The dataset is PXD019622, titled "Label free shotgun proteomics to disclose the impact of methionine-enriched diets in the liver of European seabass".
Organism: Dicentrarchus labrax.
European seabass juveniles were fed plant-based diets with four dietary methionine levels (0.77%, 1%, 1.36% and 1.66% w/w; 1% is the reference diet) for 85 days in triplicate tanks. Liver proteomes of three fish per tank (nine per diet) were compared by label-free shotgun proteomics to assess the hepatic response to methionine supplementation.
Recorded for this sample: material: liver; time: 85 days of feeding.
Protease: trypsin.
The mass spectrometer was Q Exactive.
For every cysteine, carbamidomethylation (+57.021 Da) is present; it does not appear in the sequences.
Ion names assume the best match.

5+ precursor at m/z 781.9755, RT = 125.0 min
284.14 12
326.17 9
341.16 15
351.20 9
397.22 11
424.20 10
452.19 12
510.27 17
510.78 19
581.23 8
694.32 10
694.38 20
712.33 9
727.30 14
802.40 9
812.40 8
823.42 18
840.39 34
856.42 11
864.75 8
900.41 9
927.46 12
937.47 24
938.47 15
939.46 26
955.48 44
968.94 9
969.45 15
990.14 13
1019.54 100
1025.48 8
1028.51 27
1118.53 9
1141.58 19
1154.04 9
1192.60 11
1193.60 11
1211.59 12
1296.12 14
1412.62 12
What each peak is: 840.39 (b8), 939.46 (b9), 341.16 (int GPW), 969.45 (y8), 727.30 (b7), 1296.12 (y22++), 1412.62 (y12), 397.22 (int PWL), 900.41 (y15++), 1118.53 (y18++), 1154.04 (y19++), 968.94 (y16++), 812.40 (a8), 1025.48 (y17++)
Interpretation: GAEEGPWLVVNYGNLAWLHHHLGEQEESQDYLSK (prob. 90%)
Formula: C176H253N47O55
Calculated mass: 3904.8445 Da
Error: -0.9 ppm
Share of listed intensity explained: 29%
Bond coverage: 11 of 33